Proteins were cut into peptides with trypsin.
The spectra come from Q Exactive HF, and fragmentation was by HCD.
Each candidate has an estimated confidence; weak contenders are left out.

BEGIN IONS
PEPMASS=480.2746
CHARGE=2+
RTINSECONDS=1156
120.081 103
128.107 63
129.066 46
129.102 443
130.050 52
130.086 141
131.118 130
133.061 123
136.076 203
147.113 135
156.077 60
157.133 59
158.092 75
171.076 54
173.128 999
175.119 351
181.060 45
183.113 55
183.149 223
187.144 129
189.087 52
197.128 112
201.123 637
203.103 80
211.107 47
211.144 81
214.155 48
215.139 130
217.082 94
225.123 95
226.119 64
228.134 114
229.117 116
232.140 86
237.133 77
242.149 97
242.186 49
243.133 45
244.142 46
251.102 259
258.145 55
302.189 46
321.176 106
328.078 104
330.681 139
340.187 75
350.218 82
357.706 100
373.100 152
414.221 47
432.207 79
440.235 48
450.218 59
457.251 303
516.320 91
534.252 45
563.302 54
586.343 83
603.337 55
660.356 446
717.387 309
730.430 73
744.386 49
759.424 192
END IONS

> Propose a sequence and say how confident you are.
TVVPLESSK
Est. probability: 99%
Alternative assignments: none close

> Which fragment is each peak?
y1-H2O (129.102), y1-NH3 (130.086), y1 (147.113), a2 (173.128), b2-H2O (183.113), b2 (201.123), y3 (321.176), y6++ (330.681), int. PLE (340.187), y4-H2O (432.207), y4 (450.218), y5 (563.302), y6 (660.356), y7 (759.424)

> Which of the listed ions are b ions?
b2.

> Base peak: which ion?
For m/z 173.128, the assignment is a2: the first 2 residues (TV), charge 1+, minus CO.